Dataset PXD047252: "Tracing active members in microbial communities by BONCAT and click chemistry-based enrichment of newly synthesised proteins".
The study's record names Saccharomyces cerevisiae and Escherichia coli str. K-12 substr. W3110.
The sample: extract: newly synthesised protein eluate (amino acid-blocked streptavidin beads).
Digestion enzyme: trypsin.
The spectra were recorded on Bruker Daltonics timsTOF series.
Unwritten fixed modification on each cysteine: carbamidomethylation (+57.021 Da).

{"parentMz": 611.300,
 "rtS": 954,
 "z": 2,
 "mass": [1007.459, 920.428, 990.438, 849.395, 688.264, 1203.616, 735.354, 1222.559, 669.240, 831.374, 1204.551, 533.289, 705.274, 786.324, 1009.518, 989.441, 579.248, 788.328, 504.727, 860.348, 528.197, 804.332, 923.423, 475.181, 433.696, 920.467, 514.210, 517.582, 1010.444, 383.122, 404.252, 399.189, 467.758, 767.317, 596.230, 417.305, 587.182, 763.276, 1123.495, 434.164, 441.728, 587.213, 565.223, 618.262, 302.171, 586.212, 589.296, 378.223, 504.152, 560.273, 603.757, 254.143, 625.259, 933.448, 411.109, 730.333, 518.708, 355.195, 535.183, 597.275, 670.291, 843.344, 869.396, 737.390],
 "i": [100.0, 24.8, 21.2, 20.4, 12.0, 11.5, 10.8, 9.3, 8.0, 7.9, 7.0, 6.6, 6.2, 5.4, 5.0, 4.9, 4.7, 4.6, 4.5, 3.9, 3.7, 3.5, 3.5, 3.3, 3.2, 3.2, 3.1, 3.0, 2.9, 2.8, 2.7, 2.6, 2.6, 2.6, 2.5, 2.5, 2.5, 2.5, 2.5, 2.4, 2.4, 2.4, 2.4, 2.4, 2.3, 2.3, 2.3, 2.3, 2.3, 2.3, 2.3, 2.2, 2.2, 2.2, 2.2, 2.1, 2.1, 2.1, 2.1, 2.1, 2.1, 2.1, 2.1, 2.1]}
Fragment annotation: 404.252 -> y_4, 533.289 -> y_5, 735.354 -> y_7, 849.395 -> y_8, 920.428 -> y_9, 1007.459 -> y_10, 302.171 -> b_3, 831.374 -> y_8-H2O, 989.441 -> y_10-H2O, 990.438 -> y_10-NH3, 355.195 -> b_4-H2O
Call: TISANSDETVGK
Est. probability: 99%
Lower-ranked matches: -
Chemical formula: C49H84N14O22; Cleavages seen: 6 of 11; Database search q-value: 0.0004; Protein match: Chaperonin GroEL (groEL, P0A6F7); Precursor neutral mass: 1220.585 Da; Specificity: one end was not made by the enzyme